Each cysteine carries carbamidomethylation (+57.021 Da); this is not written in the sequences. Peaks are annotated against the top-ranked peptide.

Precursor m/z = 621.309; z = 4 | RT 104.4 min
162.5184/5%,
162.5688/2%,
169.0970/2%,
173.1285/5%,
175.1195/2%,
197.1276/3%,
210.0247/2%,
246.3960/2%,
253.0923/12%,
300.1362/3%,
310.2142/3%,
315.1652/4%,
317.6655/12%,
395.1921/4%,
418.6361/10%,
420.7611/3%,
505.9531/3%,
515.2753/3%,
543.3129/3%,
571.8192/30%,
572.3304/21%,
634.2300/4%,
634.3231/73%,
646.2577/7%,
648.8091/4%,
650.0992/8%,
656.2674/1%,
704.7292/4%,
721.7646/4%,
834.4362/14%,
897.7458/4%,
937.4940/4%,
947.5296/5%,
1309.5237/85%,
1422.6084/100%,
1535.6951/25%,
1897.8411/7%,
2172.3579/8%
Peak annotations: 634.3231 = y6; 317.6655 = y6 2+; 834.4362 = y8; 947.5296 = y9; 253.0923 = b2; 1309.5237 = b12; 1422.6084 = b13; 1535.6951 = b14; 646.2577 = b12-H2O 2+; 169.0970 = internal PA; 197.1276 = internal VP; 300.1362 = internal PAM
Top hit: DHSDATVHSTEELLITVPAMTSK
Confidence: fairly confident
Modified residues: none | Share of listed intensity explained: 69% | Cleavages seen: 6 of 22 | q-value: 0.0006 | Measured neutral mass: 2481.207 Da

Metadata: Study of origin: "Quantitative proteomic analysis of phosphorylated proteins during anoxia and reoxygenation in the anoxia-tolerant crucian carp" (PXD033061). The sample was prepared from Carassius carassius. The study asks how protein phosphorylation in the brain and liver of the anoxia-tolerant crucian carp changes during anoxia and reoxygenation. Fish were kept 5 days in normoxia, 5 days in anoxia, or 5 days in anoxia followed by 1 day of reoxygenation, and phosphopeptides were quantified label-free. This deposit holds only brain runs. Sample details: material: brain; extract: phosphopeptides (TiO2 enrichment). Digest: trypsin. Analysis was carried out on Q Exactive.